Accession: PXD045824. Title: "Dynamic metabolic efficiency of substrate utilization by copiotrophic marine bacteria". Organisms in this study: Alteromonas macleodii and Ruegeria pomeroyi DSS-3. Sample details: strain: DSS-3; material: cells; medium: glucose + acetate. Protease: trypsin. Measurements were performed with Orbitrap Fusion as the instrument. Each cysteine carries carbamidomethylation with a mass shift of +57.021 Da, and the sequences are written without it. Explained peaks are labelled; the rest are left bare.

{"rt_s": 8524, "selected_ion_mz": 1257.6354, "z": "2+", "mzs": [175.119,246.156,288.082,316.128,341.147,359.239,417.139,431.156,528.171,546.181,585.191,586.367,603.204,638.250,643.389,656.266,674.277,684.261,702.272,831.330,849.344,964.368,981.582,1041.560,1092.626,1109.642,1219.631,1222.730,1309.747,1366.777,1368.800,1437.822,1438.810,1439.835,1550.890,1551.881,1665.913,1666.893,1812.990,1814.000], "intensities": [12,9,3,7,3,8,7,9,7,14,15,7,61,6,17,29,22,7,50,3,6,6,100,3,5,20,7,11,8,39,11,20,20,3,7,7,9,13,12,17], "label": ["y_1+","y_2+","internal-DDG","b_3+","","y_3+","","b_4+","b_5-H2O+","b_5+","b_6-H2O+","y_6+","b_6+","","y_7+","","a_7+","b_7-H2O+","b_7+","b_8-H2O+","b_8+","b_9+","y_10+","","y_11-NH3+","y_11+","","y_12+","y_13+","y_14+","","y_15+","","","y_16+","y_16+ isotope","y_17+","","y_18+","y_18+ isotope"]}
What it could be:
1. [Gln->pyro-Glu]-QGFDDGVFDLAGSLQPQLGGGILAR | 0.99
Modifications: cyclisation to pyroglutamate on the N-terminus; Precursor mass error: +0.5 ppm; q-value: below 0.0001; Protein's organism: Ruegeria pomeroyi; Residues whose order the peaks leave open: Q1-F3, P16-L18, G20-I22